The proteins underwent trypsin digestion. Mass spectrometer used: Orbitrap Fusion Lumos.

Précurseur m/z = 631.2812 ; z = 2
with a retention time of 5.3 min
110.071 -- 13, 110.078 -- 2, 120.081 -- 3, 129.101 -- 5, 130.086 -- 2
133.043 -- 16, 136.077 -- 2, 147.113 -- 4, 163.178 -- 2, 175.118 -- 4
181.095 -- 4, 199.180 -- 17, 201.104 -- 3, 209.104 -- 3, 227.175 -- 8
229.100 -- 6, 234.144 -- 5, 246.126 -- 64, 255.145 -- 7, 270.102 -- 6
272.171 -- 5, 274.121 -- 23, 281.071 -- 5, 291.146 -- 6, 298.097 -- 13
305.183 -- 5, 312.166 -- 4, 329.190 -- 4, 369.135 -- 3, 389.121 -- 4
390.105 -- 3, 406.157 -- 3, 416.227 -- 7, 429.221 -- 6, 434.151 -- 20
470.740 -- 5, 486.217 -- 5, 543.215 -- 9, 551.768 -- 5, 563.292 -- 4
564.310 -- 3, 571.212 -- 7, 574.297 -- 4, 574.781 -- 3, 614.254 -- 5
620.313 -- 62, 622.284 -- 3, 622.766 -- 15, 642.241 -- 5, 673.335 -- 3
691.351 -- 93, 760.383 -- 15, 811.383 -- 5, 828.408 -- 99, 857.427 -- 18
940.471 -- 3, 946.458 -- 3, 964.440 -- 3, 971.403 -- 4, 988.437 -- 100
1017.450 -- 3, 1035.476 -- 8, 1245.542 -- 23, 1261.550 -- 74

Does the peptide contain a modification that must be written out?
Yes, it has carbamidomethylation on C1 and carbamidomethylation on C3.

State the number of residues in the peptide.
It contains 11 residues.

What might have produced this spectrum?
C[Carbamidomethyl]LC[Carbamidomethyl]HAGFSGPR
ID confidence: 0.99

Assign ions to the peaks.
175.118 y1 | 272.171 y2 | 329.190 y3 | 416.227 y4 | 563.292 y5 | 620.313 y6 | 691.351 y7 | 828.408 y8 | 988.437 y9 | 274.121 b2 | 434.151 b3 | 571.212 b4 | 642.241 b5 | 255.145 y2-17 | 312.166 y3-17 | 673.335 y7-18 | 811.383 y8-17 | 971.403 y9-17 | 133.043 a1 | 246.126 a2 | 406.157 a3 | 543.215 a4 | 614.254 a5 | 622.766 prec-17^2+ | 1261.550 prec | 209.104 int(HA) | 270.102 int(C[Carbamidomethyl]H-28) | 298.097 int(C[Carbamidomethyl]H) | 369.135 int(C[Carbamidomethyl]HA) | 110.071 Imm-H | 120.081 Imm-F

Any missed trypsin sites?
The peptide contains none.

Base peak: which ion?
mz=988.437; ion=y9; description=the last 9 residues (CHAGFSGPR), charge 1+